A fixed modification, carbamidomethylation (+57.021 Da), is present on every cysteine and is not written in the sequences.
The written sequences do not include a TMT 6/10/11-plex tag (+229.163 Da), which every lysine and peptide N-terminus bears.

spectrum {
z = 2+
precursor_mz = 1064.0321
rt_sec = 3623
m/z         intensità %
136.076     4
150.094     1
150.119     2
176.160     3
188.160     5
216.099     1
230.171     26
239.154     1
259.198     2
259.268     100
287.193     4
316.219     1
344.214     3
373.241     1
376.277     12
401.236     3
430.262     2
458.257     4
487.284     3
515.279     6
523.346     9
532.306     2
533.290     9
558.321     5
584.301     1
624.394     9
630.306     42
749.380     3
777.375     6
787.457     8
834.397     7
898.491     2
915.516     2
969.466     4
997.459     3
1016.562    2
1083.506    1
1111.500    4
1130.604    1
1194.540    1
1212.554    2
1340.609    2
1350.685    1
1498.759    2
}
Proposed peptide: GGGGGN[Deamidated]FGYNTQYTFK 0.99
PTMs: deamidation on N6; Precursor mass error: +1.0 ppm; Backbone bonds with an ion: 15 of 15; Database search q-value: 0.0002; Source protein: Uncharacterized FAD-linked oxidoreductase YvdP (yvdP, O06997); Residues: 182-197; Taxon: Bacillus subtilis
Fragment annotation: 630.306 -> b(6); 230.171 -> intact tag; 376.277 -> y(1); 523.346 -> y(2); 624.394 -> y(3); 787.457 -> y(4); 834.397 -> b(8); 515.279 -> b(5); 777.375 -> b(7); 969.466 -> a(9); 287.193 -> b(1); 458.257 -> b(4); 1111.500 -> b(10); 136.076 -> Imm-Y; 997.459 -> b(9); 344.214 -> b(2); 487.284 -> a(5); 749.380 -> y(10)(2+); 401.236 -> b(3); 1340.609 -> b(12); 1212.554 -> b(11); 1016.562 -> y(6); 915.516 -> y(5); 898.491 -> y(5)-17; 430.262 -> a(4); 259.198 -> a(1); 1194.540 -> b(11)-18; 373.241 -> a(3); 1083.506 -> a(10); 316.219 -> a(2); 1130.604 -> y(7); 216.099 -> internal-NT; 1350.685 -> y(9)

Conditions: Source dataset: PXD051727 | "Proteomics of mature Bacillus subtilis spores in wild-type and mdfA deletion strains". The sample under study is from Bacillus subtilis PY79. The peptides come from proteins digested with trypsin. Data were collected on Orbitrap Fusion.